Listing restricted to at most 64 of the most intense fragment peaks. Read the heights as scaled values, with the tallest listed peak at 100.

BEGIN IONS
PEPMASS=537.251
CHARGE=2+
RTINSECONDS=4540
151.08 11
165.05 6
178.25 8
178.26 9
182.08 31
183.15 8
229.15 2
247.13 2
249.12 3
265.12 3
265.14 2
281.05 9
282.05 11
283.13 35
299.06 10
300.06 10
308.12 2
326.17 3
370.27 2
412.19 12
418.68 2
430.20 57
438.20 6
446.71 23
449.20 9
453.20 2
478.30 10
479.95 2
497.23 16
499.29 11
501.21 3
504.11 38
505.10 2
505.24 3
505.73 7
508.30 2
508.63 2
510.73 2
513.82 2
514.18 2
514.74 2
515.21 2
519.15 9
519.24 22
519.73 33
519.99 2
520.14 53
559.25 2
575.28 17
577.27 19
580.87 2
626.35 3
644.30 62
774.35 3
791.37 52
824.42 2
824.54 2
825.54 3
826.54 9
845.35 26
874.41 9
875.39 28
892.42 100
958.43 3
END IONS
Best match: PIDGNFFTY
Assignment confidence: 0.99
Mods: none; Elemental formula: C52H68N10O15; Calculated monoisotopic mass: 1072.4866 Da; Intensity explained: 56%; Bonds covered: 5 of 8; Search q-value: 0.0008; Observed mass: 1072.487 Da; Residues whose order the peaks leave open: P1-D3, G4-N5
Peak identities:
b8: 892.42
b6: 644.30
y3: 430.20
b7: 791.37
y2: 283.13
y1: 182.08
b8-NH3: 875.39
y7-H2O: 845.35
y4: 577.27
b5: 497.23
y3-H2O: 412.19
b8-H2O: 874.41
a2: 183.15
b3: 326.17
y8-H2O: 958.43
y2-H2O: 265.12
b7-NH3: 774.35
FT internal: 249.12
y4-H2O: 559.25

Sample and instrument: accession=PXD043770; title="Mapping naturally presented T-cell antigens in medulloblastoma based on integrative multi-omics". Taxon: Homo sapiens. Digestion enzyme: none used. Fragmentation by CID; spectra measured on Orbitrap Fusion Lumos.